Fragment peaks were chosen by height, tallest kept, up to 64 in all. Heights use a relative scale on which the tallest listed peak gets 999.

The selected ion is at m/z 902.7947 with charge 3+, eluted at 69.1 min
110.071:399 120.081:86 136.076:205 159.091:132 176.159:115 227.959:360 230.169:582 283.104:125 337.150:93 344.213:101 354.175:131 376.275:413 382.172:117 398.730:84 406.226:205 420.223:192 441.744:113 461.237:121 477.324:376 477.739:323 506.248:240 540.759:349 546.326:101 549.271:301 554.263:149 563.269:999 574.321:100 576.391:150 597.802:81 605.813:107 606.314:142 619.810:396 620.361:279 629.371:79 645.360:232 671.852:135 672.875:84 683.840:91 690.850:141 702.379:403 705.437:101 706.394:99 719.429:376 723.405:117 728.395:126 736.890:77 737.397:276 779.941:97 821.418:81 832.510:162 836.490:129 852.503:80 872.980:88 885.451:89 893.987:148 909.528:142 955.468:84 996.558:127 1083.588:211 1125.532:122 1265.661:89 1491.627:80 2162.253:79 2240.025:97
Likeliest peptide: (tmt)-AC(cam)IAGHDGNIWAQSSGFEVTK(tmt)
Est. probability: 99%
Monoisotopic mass: 2705.3637 Da; Share of listed intensity explained: 53%; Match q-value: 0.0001; Source protein: Profilin (chic, P25843); Position in protein: 20-40
Peaks accounted for:
110.071 399 H immonium
120.081 86 F immonium
136.076 205 unknown
159.091 132 W immonium
176.159 115 unknown
227.959 360 unknown
230.169 582 cleaved tag
283.104 125 unknown
337.150 93 unknown
344.213 101 y(4)-H2O++
354.175 131 unknown
376.275 413 y(1)+
382.172 117 unknown
398.730 84 unknown
406.226 205 unknown
420.223 192 b(6)++
441.744 113 unknown
461.237 121 b(2)+
477.324 376 y(2)+
477.739 323 b(7)++
506.248 240 b(8)++
540.759 349 unknown
546.326 101 a(3)+
549.271 301 unknown
554.263 149 b(9)-H2O++
563.269 999 b(9)++
574.321 100 b(3)+
576.391 150 y(3)+
597.802 81 unknown
605.813 107 unknown
606.314 142 unknown
619.810 396 b(10)++
620.361 279 unknown
629.371 79 unknown
645.360 232 b(4)+
671.852 135 unknown
672.875 84 unknown
683.840 91 unknown
690.850 141 unknown
702.379 403 b(5)+
705.437 101 y(4)+
706.394 99 unknown
719.429 376 unknown
723.405 117 unknown
728.395 126 unknown
736.890 77 unknown
737.397 276 unknown
779.941 97 unknown
821.418 81 unknown
832.510 162 unknown
836.490 129 unknown
852.503 80 y(5)+
872.980 88 unknown
885.451 89 unknown
893.987 148 unknown
909.528 142 y(6)+
955.468 84 unknown
996.558 127 y(7)+
1083.588 211 y(8)+
1125.532 122 b(9)+
1265.661 89 y(10)-NH3+
1491.627 80 unknown
2162.253 79 unknown
2240.025 97 unknown

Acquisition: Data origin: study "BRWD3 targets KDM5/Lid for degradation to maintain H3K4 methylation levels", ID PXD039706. The sample was obtained from Drosophila melanogaster. Conditions of this sample: material: embryos; time: 18-24 h after egg laying; extract: anti-HA immunoprecipitation; mixed conditions: BRWD3-HA IP and Oregon-R control IP, 3 replicates each. Proteolytic enzyme: trypsin. Spectra were acquired by HCD fragmentation; the instrument was Orbitrap Fusion.